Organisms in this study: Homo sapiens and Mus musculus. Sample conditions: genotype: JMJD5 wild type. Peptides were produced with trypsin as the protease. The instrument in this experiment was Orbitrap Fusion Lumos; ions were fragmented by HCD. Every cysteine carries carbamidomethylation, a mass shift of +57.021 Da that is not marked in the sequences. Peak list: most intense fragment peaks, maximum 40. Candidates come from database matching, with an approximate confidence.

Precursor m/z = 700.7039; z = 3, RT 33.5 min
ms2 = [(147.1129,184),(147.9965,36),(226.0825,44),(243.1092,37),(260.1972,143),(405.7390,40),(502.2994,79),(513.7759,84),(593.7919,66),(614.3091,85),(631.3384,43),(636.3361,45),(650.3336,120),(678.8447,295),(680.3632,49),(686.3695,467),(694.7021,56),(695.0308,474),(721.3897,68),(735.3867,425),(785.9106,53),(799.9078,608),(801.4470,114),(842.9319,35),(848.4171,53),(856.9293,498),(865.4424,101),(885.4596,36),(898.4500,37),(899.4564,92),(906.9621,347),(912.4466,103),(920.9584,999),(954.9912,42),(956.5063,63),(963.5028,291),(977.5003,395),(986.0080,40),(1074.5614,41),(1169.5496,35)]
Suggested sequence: (carb)-QVRNLRSECIGLENQIK
Certainty: 55%
Other candidates: other (prob. 45%)
Neutral mass: 2099.090 Da
Ion assignments: 147.1129 [y1] | 260.1972 [y2] | 502.2994 [y4] | 631.3384 [y5] | 801.4470 [y7] | 1074.5614 [y9] | 405.7390 [b6(2+)] | 513.7759 [b8(2+)] | 593.7919 [b9(2+)] | 650.3336 [b10(2+)] | 678.8447 [b11(2+)] | 735.3867 [b12(2+)] | 799.9078 [b13(2+)] | 856.9293 [b14(2+)] | 920.9584 [b15(2+)] | 977.5003 [b16(2+)] | 614.3091 [y5-NH3] | 956.5063 [y16-NH3(2+)] | 1169.5496 [b9-NH3] | 848.4171 [b14-NH3(2+)] | 912.4466 [b15-NH3(2+)] | 694.7021 [p-H2O(3+)] | 695.0308 [p-NH3(3+)] | 243.1092 [NQ internal]